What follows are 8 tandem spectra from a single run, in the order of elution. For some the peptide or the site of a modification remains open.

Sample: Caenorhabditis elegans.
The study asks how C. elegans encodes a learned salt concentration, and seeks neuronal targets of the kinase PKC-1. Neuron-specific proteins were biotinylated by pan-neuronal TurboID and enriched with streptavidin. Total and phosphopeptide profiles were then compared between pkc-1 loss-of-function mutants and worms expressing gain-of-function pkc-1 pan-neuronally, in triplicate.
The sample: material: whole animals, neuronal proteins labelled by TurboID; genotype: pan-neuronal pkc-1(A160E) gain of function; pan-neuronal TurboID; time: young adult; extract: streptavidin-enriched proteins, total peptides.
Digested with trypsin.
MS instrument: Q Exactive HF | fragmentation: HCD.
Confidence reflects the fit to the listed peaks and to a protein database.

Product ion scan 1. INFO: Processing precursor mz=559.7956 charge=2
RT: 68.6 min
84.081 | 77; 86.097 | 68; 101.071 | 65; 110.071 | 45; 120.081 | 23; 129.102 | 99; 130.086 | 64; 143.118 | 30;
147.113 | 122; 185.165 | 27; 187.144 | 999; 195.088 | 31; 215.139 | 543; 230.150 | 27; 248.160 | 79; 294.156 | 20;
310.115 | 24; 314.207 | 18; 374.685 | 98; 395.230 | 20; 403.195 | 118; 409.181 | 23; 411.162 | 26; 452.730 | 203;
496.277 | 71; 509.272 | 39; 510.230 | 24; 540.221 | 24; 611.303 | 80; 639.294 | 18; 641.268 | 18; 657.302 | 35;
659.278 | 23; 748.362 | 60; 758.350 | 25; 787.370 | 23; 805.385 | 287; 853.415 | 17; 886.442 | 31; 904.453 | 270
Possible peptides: unidentified

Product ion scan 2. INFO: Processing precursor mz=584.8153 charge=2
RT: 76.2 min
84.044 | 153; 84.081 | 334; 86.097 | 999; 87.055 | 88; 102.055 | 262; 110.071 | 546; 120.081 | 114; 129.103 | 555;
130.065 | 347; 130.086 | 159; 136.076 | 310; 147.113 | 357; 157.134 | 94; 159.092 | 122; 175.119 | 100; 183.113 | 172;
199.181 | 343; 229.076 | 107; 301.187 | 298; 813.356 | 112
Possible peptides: unidentified

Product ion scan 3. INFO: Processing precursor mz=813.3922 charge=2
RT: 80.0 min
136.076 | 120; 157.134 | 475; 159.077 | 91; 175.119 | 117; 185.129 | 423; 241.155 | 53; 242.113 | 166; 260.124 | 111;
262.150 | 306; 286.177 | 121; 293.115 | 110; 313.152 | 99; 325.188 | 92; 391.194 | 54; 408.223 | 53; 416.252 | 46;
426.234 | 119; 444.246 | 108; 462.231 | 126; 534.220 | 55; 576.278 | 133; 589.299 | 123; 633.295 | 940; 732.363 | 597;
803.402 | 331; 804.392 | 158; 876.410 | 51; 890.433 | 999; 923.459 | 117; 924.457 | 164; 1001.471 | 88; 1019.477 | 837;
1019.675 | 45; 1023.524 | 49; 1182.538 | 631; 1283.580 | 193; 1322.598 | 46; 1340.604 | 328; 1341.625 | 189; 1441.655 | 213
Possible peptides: unknown

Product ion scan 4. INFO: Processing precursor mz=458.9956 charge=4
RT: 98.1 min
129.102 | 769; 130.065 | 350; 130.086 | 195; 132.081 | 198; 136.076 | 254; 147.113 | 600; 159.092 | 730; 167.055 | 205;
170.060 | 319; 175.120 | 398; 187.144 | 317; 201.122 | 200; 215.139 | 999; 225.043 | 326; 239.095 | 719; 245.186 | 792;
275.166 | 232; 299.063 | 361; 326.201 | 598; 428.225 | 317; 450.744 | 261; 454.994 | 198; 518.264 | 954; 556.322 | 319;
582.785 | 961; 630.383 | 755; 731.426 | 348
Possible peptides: unassigned

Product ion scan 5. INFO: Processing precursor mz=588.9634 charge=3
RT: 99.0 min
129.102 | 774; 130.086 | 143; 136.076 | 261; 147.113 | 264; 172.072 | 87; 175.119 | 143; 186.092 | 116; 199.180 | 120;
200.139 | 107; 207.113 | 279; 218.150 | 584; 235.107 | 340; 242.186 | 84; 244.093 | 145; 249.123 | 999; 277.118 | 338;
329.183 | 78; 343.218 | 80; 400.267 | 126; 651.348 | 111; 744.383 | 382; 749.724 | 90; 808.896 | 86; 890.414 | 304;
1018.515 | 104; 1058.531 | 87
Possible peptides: no confident match

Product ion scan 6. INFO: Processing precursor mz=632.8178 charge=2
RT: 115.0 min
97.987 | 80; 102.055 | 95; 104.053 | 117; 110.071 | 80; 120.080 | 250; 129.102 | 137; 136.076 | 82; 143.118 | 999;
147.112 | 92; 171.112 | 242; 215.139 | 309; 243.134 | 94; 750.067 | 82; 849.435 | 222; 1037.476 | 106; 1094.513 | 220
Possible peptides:
1) GIGGMMLDTLEK (80%)
2) anything else (20%)
Labelled peaks:
143.118 → a2
215.139 → int(TL)
171.112 → b2
849.435 → y7
1094.513 → y10
129.102 → y1-H2O
104.053 → Imm-M
102.055 → Imm-E
243.134 → int(LE)
147.112 → y1

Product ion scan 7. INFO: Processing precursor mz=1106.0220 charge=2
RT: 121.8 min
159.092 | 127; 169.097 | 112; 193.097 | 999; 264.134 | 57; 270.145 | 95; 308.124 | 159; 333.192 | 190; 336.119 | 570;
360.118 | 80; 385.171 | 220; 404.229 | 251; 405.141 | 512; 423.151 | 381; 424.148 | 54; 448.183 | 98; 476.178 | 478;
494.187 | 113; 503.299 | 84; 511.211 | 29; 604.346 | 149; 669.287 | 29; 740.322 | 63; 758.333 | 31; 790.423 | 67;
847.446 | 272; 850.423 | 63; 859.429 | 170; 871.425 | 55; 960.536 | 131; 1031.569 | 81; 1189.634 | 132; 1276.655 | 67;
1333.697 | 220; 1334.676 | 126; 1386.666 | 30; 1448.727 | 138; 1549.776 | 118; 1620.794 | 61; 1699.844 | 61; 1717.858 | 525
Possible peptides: no reliable match

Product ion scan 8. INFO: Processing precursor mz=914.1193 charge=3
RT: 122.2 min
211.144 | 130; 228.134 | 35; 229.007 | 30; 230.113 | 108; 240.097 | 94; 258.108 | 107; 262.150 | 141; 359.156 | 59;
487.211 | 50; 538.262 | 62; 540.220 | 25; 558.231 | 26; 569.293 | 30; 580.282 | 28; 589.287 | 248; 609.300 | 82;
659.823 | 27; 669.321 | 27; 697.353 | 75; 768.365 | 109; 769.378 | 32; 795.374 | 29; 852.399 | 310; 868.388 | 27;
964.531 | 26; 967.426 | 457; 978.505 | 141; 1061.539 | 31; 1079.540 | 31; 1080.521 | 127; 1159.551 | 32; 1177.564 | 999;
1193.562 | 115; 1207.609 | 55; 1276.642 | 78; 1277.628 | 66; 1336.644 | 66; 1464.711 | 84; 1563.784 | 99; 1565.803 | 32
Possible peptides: no reliable match